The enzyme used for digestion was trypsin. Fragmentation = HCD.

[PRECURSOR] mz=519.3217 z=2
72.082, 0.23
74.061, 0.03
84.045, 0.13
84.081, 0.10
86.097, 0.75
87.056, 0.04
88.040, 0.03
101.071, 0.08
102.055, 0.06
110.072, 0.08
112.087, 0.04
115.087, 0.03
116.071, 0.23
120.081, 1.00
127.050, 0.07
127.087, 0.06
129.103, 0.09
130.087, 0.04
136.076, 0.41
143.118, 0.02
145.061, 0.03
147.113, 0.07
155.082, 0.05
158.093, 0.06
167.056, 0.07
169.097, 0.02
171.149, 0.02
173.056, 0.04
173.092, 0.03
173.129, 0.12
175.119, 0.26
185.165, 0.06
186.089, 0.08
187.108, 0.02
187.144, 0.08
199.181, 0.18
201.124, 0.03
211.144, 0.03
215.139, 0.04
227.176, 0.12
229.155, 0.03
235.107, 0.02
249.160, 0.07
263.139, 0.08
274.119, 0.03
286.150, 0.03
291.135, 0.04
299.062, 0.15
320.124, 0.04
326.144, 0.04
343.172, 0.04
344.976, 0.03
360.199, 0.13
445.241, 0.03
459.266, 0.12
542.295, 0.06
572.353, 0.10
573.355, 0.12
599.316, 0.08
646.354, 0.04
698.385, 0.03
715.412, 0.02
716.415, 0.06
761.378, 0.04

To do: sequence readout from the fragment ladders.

The neutral mass is 1036.629 Da for the 2+ precursor at m/z 519.3217.

y series from the C-terminal end, starting value H2O + H+ (19.018):
y1 147.113: +128.095 = K
y(n) 445.241: +298.128 = residues left unassigned
y(n) 542.295: +97.054 = P
y(n) 599.316: +57.021 = G
y(n) 698.385: +99.069 = V
Going from the last y ion to the whole peptide (MH+): 339.25 = residues left unassigned

Combined: (339.25 Da)VGP(298.128 Da)K. These steps give only the mass of each gap.

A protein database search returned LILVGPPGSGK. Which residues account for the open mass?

339.25: LIL, 339.252 by calculation
298.128: PGSG, 298.128 by calculation
Peptide mass: 1036.628 Da (calculated).

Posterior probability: 99%
Annotated peaks: 72.08 immonium V; 84.08 immonium K-NH3; 86.10 immonium L/I; 129.10 y1-H2O; 130.09 y1-NH3; 147.11 y1; 187.11 y2-NH3; 199.18 a2; 227.18 b2; 263.14 y6-NH3²⁺; 445.24 y5; 542.30 y6; 599.32 y7; 698.39 y8